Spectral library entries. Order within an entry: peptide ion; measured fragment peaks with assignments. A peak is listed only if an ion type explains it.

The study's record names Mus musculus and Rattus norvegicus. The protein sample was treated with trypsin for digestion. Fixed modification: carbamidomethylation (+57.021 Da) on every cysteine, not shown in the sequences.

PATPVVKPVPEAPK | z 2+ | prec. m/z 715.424
129.102[2263] (y1-H2O)
141.102[2154] (a2)
169.097[7914] (b2)
197.128[2663] (internal PV)
244.165[8935] (y2)
270.144[7400] (b3)
296.196[2422] (internal PVV)
315.202[2733] (y3)
349.183[2874] (b4-H2O)
466.264[1879] (b5)
541.297[5181] (y5)
580.853[10000] (y11²⁺)
631.377[4072] (y12²⁺)
865.514[2840] (y8)
964.584[3208] (y9)
1160.700[8284] (y11)
1186.679[2354] (b12)
Probability correct: 99%

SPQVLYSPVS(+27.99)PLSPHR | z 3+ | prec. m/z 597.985
101.071[2700] (Imm-Q)
110.071[1349] (Imm-H)
136.075[2659] (Imm-Y)
157.097[1388] (a2)
167.081[1305] (b2-H2O)
169.133[2803] (internal PV-CO)
175.118[3174] (y1)
185.092[1279] (b2)
197.128[1581] (internal PV)
201.122[1335] (internal LS)
226.118[1477] (internal PQ)
312.154[1311] (internal PVS(+27.99))
313.148[1650] (b3)
325.185[1290] (internal PQV)
353.703[1572] (y6²⁺)
409.229[4082] (y3)
412.217[2261] (b4)
496.261[5142] (y4)
509.276[1493] (y9²⁺)
525.300[2883] (b5)
609.345[2683] (y5)
688.366[1816] (b6)
706.397[7656] (y6)
757.386[4087] (b7-H2O)
775.397[4548] (b7)
803.419[1720] (y7-H2O)
821.424[10000] (y7)
920.494[1412] (y8)
1017.548[1886] (y9)
Probability correct: 90%